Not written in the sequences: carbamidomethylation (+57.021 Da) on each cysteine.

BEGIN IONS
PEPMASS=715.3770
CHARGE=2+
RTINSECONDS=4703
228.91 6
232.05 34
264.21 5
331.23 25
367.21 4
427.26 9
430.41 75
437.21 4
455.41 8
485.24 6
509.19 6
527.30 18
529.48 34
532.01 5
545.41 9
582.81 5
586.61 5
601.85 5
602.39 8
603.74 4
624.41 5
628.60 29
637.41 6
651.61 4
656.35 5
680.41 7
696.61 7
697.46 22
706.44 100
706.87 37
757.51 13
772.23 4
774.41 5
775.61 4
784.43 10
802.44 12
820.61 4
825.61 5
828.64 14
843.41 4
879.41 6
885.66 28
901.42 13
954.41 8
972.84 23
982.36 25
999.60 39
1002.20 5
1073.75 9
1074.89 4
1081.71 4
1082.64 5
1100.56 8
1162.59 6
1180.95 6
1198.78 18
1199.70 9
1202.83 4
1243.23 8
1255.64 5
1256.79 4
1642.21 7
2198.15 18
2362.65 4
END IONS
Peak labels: y2 at 232.05 | y3 at 331.23 | y4 at 430.41 | b6-18 at 527.30 | y5 at 529.48 | b6 at 545.41 | y12^2+ at 601.85 | b7 at 602.39 | y6 at 628.60 | y13^2+ at 651.61 | precursor-18^2+ at 706.44 | y7 at 757.51 | a9 at 774.41 | b9-18 at 784.43 | b9 at 802.44 | y8 at 828.64 | y9 at 885.66 | b10 at 901.42 | y10 at 972.84 | y11 at 1073.75 | y11 isotope at 1074.89 | b12-18 at 1081.71 | b12-17 at 1082.64 | b13 at 1198.78 | b13 isotope at 1199.70 | y12 at 1202.83
Peptide: AGVETSGAEVVVVGR (firm, 99%)
Modifications: none
Source protein: Bifunctional protein FolD (folD, A0A975GHJ6)
Position in protein: 155-169
Taxon: Desulfonema limicola
Observed mass: 1428.739 Da

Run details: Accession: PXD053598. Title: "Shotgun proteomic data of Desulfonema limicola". The sample was obtained from Desulfonema limicola str. Jadebusen. Recorded for this sample: strain: Jadebusen; material: cells; extract: whole-cell urea/thiourea lysate, tryptic in-solution digest (shotgun). Proteolysis: trypsin. What were the spectra measured on? Bruker Daltonics amaZon series. Fragment m/z values are accurate only to about 0.5.